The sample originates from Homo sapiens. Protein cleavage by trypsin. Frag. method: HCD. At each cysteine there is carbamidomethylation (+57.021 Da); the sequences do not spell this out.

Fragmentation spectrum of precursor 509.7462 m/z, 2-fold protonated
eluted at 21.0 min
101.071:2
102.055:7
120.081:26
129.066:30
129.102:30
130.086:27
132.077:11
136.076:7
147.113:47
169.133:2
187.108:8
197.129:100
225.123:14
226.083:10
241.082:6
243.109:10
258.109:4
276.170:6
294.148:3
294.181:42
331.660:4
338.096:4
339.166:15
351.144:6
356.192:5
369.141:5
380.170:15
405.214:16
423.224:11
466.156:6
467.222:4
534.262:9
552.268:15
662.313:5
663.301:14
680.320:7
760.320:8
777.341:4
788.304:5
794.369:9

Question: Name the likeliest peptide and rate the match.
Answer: (pyro)-QINQEEFK (99%)

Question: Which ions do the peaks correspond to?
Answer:
  101.071 Q immonium
  102.055 E immonium
  120.081 F immonium
  129.102 y1-H2O
  130.086 y1-NH3
  147.113 y1
  197.129 a2
  225.123 b2
  243.109 int NQ
  258.109 int QE
  276.170 y2-H2O
  294.181 y2
  331.660 y5-H2O++
  339.166 b3
  356.192 int INQ
  405.214 y3-H2O
  423.224 y3
  467.222 b4
  552.268 y4
  662.313 y5-H2O
  663.301 y5-NH3
  680.320 y5
  777.341 y6-NH3
  794.369 y6

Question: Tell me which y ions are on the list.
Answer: y1, y2, y3, y4, y5 and y6.

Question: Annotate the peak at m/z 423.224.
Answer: Identity of m/z 423.224: y3 - the last 3 residues (EFK), charge 1+.

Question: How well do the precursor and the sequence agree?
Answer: The error is +1.1 ppm relative to the theoretical m/z of 509.7456.